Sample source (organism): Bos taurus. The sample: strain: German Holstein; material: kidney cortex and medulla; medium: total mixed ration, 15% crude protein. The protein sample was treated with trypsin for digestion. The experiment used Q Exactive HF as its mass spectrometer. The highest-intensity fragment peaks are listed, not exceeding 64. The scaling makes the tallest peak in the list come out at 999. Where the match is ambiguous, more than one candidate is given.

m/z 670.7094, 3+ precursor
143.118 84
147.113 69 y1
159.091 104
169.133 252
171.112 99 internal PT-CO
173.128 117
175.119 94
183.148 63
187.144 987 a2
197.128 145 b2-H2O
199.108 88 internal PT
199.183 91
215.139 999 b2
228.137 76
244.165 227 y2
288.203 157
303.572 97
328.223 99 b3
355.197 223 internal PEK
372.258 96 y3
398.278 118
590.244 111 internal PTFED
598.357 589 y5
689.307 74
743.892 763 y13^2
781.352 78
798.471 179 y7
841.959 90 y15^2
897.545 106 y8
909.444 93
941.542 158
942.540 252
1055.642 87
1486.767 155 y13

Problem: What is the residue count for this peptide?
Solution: The peptide has 18 residues.

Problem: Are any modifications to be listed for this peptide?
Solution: No, nothing to report.

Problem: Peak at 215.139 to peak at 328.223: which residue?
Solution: The step is 113.084; leucine or isoleucine (L/I) has residue mass 113.084 and matches it.

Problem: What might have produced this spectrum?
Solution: TLLPVPTFEDVSIPEKPK
Probability: 99%

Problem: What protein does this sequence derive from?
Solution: Large ribosomal subunit protein uL16m (MRPL16, Q3T0J3), residues 32 to 49.

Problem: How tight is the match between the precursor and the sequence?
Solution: Theory gives m/z 670.7101; the error is then -1.1 ppm.